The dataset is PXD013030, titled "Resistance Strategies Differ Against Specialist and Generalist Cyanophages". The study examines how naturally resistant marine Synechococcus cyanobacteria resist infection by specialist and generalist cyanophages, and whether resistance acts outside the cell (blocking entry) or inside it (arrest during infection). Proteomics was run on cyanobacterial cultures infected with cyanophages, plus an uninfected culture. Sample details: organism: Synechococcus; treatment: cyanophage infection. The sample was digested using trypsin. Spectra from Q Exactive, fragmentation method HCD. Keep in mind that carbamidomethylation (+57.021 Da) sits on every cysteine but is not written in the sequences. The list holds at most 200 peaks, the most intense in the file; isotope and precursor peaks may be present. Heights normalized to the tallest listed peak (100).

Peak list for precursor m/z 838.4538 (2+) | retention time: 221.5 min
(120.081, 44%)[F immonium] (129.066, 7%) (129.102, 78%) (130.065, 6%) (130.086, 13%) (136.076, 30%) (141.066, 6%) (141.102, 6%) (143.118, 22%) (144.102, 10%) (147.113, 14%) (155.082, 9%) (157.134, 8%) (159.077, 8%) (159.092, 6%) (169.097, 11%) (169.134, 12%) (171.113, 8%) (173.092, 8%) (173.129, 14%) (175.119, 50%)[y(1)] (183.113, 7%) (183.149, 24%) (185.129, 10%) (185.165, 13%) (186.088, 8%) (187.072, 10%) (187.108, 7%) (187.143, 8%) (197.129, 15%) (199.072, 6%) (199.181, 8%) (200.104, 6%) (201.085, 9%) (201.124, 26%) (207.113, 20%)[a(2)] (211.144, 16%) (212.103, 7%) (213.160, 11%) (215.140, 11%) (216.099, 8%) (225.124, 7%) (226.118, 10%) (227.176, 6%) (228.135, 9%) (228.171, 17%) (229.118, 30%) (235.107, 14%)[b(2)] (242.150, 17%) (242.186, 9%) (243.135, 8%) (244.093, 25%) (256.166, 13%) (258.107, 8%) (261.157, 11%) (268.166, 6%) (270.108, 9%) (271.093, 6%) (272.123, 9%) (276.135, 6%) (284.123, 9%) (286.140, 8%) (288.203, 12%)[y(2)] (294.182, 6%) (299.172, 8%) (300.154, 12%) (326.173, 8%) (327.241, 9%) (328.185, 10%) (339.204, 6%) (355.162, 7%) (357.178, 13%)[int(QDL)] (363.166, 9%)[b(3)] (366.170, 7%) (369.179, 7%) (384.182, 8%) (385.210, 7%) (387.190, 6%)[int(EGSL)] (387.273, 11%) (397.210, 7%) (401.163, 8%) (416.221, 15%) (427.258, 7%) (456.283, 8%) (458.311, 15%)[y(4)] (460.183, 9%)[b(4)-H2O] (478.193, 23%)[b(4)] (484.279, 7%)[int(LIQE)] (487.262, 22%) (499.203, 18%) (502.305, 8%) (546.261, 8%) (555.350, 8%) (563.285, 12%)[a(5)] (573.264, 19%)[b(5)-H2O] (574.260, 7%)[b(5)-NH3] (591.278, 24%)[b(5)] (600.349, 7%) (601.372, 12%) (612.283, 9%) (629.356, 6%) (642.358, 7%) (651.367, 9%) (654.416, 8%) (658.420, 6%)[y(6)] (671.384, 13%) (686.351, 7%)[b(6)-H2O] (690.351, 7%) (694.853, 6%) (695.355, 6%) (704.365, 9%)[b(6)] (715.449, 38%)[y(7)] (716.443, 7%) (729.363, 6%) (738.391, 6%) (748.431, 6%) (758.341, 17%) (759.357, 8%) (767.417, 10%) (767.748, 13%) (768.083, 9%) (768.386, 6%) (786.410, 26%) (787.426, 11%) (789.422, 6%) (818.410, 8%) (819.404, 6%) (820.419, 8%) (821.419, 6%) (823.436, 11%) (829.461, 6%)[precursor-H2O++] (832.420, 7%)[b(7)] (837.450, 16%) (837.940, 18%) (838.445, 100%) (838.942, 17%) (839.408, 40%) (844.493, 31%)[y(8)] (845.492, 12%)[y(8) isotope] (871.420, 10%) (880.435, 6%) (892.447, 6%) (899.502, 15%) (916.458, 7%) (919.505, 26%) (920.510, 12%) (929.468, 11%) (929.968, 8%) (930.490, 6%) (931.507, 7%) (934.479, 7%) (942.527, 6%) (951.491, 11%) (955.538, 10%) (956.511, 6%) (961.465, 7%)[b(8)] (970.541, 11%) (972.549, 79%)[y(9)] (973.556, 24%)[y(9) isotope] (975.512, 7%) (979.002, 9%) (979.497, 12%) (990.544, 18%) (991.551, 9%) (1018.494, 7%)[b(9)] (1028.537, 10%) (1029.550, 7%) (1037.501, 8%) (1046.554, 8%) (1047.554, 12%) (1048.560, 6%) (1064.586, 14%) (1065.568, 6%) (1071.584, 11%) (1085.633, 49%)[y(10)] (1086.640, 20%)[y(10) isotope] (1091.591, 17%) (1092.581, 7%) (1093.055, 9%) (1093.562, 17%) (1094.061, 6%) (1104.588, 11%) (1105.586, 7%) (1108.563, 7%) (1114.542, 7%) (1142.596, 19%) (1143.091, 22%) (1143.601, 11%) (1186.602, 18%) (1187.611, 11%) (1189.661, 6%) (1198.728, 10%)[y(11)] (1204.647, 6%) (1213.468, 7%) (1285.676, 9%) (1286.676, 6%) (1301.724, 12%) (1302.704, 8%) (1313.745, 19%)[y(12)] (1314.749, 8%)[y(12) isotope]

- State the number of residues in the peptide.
  A total of 15 residues.

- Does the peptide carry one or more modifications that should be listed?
  No, none.

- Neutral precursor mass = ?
  Subtract 1.00728 from the m/z and multiply the result by 2: 1674.893 Da.

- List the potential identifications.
  SFQDLIQEGSLGLIR
Certainty: 99%

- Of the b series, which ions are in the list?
  b2, b3, b4, b5, b6, b7, b8 and b9.

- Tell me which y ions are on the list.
  y1, y2, y4, y6, y7, y8, y9, y10, y11 and y12.

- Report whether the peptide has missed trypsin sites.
  Zero.